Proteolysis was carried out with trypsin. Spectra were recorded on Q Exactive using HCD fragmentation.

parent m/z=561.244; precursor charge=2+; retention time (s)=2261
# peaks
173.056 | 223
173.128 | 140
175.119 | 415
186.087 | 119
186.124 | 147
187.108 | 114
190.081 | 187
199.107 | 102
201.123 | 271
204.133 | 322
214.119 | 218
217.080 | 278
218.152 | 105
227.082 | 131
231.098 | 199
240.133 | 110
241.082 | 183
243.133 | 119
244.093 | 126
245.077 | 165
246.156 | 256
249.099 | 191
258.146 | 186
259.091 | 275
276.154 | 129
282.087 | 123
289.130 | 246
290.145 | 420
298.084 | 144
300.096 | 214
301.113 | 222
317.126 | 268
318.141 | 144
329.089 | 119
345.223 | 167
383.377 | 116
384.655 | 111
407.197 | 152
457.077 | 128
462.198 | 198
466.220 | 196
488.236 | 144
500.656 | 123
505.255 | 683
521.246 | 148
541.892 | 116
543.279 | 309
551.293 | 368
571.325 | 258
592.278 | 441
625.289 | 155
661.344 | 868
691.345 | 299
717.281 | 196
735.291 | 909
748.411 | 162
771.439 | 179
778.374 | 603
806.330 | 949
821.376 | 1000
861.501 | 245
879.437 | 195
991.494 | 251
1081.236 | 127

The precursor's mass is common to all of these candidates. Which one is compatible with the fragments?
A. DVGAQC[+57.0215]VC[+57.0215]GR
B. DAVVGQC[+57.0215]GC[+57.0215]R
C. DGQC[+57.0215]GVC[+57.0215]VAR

C, sequence DGQC[+57.0215]GVC[+57.0215]VAR. Matched fragment ions of the b and y series: 1 for A, 1 for B and 8 for C.

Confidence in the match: very strong
Ion assignments:
m/z 821.376: y7
m/z 661.344: y6
m/z 505.255: y4
m/z 175.119: y1
m/z 317.126: C[+57.0215]GV internal
m/z 246.156: y2
m/z 173.056: b2
m/z 301.113: b3
m/z 345.223: y3